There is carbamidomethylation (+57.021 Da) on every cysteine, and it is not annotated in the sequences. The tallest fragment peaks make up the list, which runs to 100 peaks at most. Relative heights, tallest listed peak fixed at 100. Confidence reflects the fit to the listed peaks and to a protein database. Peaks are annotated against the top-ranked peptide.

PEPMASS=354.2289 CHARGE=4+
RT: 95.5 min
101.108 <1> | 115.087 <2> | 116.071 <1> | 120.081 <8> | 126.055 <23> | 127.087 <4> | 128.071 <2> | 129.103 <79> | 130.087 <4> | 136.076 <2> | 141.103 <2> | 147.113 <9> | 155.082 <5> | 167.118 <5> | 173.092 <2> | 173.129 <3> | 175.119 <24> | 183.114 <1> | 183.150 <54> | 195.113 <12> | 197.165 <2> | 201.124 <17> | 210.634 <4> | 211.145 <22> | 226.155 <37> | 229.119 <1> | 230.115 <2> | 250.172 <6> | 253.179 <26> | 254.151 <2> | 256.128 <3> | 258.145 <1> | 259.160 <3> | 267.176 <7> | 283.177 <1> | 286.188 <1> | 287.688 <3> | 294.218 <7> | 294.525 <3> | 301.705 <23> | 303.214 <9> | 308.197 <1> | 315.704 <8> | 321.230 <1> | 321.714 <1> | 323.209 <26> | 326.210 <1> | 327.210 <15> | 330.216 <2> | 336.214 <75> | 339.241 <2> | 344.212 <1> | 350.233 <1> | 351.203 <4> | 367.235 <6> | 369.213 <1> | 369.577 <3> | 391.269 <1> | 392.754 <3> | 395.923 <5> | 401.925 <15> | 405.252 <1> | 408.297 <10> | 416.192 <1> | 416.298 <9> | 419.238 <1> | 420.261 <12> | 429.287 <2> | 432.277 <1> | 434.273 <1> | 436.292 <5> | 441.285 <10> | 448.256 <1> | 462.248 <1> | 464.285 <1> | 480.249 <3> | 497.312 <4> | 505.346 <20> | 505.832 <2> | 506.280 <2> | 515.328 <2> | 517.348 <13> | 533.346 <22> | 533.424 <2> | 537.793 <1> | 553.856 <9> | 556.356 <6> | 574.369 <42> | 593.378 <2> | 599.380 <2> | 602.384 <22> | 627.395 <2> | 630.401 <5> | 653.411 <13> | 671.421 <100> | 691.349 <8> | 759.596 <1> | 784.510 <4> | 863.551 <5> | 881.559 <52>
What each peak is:
- y1, 175.119
- y2, 303.214
- y3, 416.298
- y4, 517.348
- y5, 574.369
- y5 2+, 287.688
- y6, 671.421
- y6 2+, 336.214
- y7, 784.510
- y7 2+, 392.754
- y8, 881.559
- y8 2+, 441.285
- y8 3+, 294.525
- y10 2+, 553.856
- y10 3+, 369.577
- y11 2+, 602.384
- y11 3+, 401.925
- y12 3+, 434.273
- b2, 211.145
- b3, 308.197
- b4, 405.252
- b5, 533.346
- b5 2+, 267.176
- b6, 630.401
- b6 2+, 315.704
- b11 2+, 556.356
- y2-NH3, 286.188
- y4-H2O 2+, 250.172
- y6-H2O, 653.411
- y6-H2O 2+, 327.210
- y8-H2O, 863.551
- y8-H2O 2+, 432.277
- y11-H2O 2+, 593.378
- a2, 183.150
- internal-PG-CO, 127.087
- internal-PG, 155.082
- internal-PP-CO, 167.118
- internal-PP, 195.113
- internal-PK, 226.155
- internal-PGT, 256.128
- internal-PPK, 323.209
- internal-KPL, 339.241
- internal-LPGT, 369.213
- internal-PPPK, 420.261
- internal-PKPL, 436.292
- internal-PGTLK, 497.312
- immonium K, 101.108
Sequence: LPPPKPLPGTLKR (confident)
Molecular formula: C67H116N18O15
Calculated mass: 1412.8868 Da
Share of listed intensity explained: 69%
Backbone bonds with an ion: 12 of 12
Observed mass: 1412.886 Da
Residues the ladder does not order: none

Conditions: The sample was prepared from Homo sapiens. Sample details: material: cell line; strain: PEO1. Proteins were subjected to digestion with trypsin. The fragments were produced by HCD.